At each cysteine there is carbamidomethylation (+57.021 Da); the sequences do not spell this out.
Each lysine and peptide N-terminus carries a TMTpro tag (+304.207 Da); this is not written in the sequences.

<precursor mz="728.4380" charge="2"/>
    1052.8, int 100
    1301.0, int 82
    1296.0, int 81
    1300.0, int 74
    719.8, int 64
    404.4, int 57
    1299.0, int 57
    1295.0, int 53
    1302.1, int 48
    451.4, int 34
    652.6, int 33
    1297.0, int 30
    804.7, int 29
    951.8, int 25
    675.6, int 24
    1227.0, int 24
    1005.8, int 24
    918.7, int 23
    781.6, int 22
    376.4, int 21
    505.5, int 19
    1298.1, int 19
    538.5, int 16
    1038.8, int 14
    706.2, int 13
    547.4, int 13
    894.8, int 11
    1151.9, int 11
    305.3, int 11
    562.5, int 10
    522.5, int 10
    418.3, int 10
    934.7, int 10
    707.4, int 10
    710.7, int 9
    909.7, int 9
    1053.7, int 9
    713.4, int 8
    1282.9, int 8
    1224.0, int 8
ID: VTGLENSK
Probability correct: 0.99
Modified residues: only the fixed ones; Calculated monoisotopic mass: 1454.8590 Da; Intensity explained: 47%; Bonds covered: 7 of 7; Protein: Secretion-regulating guanine nucleotide exchange factor (SERGEF, Q9UGK8); Location: 206-213; Species: Homo sapiens; Neutral mass: 1454.861 Da
Labelled peaks:
a1	376.4
b1	404.4
y1	451.4
b2	505.5
y2	538.5
b3	562.5
y3	652.6
b4	675.6
precursor-H2O++	719.8
y4	781.6
b5	804.7
y5	894.8
b6	918.7
y6-NH3	934.7
y6	951.8
b7	1005.8
y7	1052.8
y7 isotope	1053.7

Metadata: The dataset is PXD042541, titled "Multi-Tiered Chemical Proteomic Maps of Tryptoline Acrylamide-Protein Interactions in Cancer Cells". Organism of origin: Homo sapiens. Sample conditions: strain: Ramos; material: cells. The digestion used trypsin. The spectra were recorded with CID fragmentation. Fragment m/z values are accurate only to about 0.5.